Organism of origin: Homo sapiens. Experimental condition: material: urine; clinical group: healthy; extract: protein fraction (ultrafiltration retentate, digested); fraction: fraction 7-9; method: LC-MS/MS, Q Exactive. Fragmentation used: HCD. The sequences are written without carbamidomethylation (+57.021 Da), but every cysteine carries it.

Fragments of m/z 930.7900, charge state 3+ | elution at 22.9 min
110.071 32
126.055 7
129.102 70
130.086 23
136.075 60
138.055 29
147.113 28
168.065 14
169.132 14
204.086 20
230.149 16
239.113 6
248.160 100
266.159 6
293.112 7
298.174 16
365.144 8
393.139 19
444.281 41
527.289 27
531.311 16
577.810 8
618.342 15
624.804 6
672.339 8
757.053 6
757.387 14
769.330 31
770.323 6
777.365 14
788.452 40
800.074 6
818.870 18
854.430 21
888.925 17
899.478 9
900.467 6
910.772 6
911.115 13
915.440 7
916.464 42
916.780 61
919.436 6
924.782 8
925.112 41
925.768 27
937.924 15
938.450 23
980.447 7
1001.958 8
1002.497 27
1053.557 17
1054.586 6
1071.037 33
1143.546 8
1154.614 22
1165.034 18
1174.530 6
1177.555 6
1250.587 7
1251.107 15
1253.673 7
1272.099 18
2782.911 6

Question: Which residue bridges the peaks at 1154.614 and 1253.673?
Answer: The residue mass of valine (V) is 99.068, which matches the gap of 99.059.

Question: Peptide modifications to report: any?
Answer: Yes, specifically carbamylation on the N-terminus.

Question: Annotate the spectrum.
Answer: 147.11 (y1 +K), 248.16 (y2 +T), 444.28 (y4 +PV), 531.31 (y5 +S), 266.16 (y5²⁺), 618.34 (y6 +S), 788.45 (y8 +GL), 1053.56 (y10 +HQ), 527.29 (y10²⁺), 1154.61 (y11 +T), 577.81 (y11²⁺), 1253.67 (y12 +V), 888.93 (y16²⁺), 938.45 (y17²⁺ +V), 1002.50 (y18²⁺ +K), 1071.04 (y19²⁺ +H), 800.07 (y21³⁺ +EK), 854.43 (y22³⁺ +Y), 393.14 (b3 +(+43.01)-ADY), 915.44 (b7), 1177.56 (b9 +VY), 624.80 (b10²⁺ +A), 769.33 (b12²⁺ +CE), 818.87 (b13²⁺ +V), 937.92 (b15²⁺ +TH), 1001.96 (b16²⁺ +Q), 1272.10 (b22²⁺), 129.10 (y1-H2O), 130.09 (y1-NH3), 230.15 (y2-H2O), 899.48 (y9-NH3), 1165.03 (b20-H2O²⁺), 365.14 (a3), 924.78 (parent-H2O³⁺), 925.11 (parent-NH3³⁺), 239.11 (internal TH), 293.11 (internal YE), 298.17 (internal PVT), 110.07 (immonium H), 136.08 (immonium Y)

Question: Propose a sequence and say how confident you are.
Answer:
1. (+43.01)-ADYEKHKVYACEVTHQGLSSPVTK - very strong, 99%